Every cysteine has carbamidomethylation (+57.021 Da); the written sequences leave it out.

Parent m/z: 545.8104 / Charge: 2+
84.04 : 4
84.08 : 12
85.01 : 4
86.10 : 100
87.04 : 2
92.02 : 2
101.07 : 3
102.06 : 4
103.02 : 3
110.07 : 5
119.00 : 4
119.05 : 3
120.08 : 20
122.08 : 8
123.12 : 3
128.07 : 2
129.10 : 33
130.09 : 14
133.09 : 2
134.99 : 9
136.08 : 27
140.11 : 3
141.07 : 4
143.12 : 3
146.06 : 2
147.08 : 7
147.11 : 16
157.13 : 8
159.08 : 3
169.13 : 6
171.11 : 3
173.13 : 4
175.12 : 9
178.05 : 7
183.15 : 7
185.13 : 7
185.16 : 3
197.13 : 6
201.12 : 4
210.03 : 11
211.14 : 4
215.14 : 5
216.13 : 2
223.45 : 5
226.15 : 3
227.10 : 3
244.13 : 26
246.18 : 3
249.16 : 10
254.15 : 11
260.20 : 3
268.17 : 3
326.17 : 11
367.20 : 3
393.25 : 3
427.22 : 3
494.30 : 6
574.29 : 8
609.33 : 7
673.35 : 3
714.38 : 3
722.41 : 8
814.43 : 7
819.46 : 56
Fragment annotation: y(1) +K = 147.11, y(2) +V = 246.18, y(3) +F = 393.25, y(4) +T = 494.30, y(5) +D = 609.33, y(6) +L = 722.41, y(7) +P = 819.46, b(2) +GT = 159.08, y(1)-18 = 129.10, y(1)-17 = 130.09, b(2)-18 = 141.07, b(3)-18 = 254.15, internal IP-28 = 183.15, internal TI-18 = 197.13, internal IP = 211.14, internal TI = 215.14, internal PLD = 326.17, internal PLDT = 427.22, internal PLDTF = 574.29, internal PLDTFV = 673.35, immonium K-17 = 84.08, immonium L/I = 86.10, immonium F = 120.08
Best candidate: GTIPLDTFVK
Conf.: 99%
Molecular formula: C51H83N11O15
Matched intensity: 60%
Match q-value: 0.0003
Species: Saccharomyces cerevisiae
Neutral mass: 1089.606 Da
Order not shown by the fragments: G1-T2

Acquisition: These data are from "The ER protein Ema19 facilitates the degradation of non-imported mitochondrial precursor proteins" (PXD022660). The study covers Chlamydomonas reinhardtii and Saccharomyces cerevisiae. Conditions of this sample: material: cell lysate; medium: full medium with 2% glucose; extract: GFP-Trap co-immunoprecipitation, on-bead tryptic digest. Proteins were proteolysed with trypsin. The mass spectrometer was Q Exactive HF. The peak lists were processed by MaxQuant, which moves fragments of known charge to their 1+ m/z.